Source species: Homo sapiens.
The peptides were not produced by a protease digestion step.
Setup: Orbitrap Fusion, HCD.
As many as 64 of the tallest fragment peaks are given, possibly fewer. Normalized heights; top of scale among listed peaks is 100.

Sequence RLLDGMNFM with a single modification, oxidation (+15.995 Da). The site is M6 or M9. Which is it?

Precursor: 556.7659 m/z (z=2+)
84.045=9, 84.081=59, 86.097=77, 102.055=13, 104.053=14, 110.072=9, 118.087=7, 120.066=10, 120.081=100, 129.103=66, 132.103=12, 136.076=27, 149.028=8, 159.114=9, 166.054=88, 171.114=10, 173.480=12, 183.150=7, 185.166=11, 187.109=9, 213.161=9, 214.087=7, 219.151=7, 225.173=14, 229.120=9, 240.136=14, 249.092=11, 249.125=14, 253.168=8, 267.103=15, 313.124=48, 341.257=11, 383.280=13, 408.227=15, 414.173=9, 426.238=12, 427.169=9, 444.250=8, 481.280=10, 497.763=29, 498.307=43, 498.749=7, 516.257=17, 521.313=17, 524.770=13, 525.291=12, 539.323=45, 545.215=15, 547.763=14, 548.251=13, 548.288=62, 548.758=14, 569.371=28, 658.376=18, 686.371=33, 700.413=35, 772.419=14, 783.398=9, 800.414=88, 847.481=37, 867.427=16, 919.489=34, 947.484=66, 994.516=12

site: M9 | peptide: RLLDGMNFM(+15.99). y1+ at 166.054, b7+ at 800.414 and b8+ at 947.484 can be matched with the modification on M9, but not with it on M6.

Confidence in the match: secure, 99%
Peak annotations:
  166.054 y1+
  313.124 y2+
  427.169 y3+
  383.280 b3+
  498.307 b4+
  686.371 b6+
  800.414 b7+
  947.484 b8+
  102.055 y1-CH4SO+
  249.125 y2-CH4SO+
  253.168 b2-NH3+
  481.280 b4-NH3+
  658.376 a6+
  772.419 a7+
  919.489 a8+
  524.770 precursor-CH4SO++
  547.763 precursor-H2O++
  548.251 precursor-NH3++
  229.120 int LD
  86.097 L/I immonium
  104.053 M immonium
  120.081 F immonium
  548.758 precursor-NH3++ 13C
Looks chimeric with: KLVEVMFM(+15.99)T, 2+, precursor 557.29. Ions: y1+ 120.066, y2+ 267.103, b3+ 341.257, y3+ 414.173, y4+ 545.215, b5+ 569.371, b6+ 700.413, b7+ 847.481, b8+ 994.516